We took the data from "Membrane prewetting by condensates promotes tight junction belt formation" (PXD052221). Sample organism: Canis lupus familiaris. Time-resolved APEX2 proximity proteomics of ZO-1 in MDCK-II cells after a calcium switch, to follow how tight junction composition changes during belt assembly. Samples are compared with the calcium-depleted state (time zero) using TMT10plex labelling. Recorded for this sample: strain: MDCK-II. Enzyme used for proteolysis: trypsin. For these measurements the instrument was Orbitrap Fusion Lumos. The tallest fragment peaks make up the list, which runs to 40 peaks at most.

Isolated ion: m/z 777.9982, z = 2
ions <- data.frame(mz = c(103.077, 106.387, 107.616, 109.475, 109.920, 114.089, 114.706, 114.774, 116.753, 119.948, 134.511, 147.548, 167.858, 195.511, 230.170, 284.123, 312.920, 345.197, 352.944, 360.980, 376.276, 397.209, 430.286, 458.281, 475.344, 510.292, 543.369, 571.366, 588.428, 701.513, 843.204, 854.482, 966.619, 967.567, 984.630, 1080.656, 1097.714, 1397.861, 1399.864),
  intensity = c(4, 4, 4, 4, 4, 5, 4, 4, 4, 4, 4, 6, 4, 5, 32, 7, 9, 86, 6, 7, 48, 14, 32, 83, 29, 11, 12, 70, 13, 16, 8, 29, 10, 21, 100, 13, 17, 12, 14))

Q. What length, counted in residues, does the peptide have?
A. Its length is 10 residues.

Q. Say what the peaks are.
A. y1 +K(tmt) (376.276); y2 +V (475.344); y3 +L (588.428); y4 +L (701.513); y7 +PGE (984.630); y8 +L (1097.714); b1 +(tmt)-D (345.197); b2 +I (458.281); b3 +L (571.366); b6 +PGE (854.482); b7 +L (967.567); b8 +L (1080.656); y7-H2O (966.619); a2 (430.286); a3 (543.369); internal PGE (284.123); internal LPGE (397.209); internal PGELL (510.292); cleaved tag (230.170)

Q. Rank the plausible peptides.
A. (tmt)-DILPGELLVK(tmt), 0.99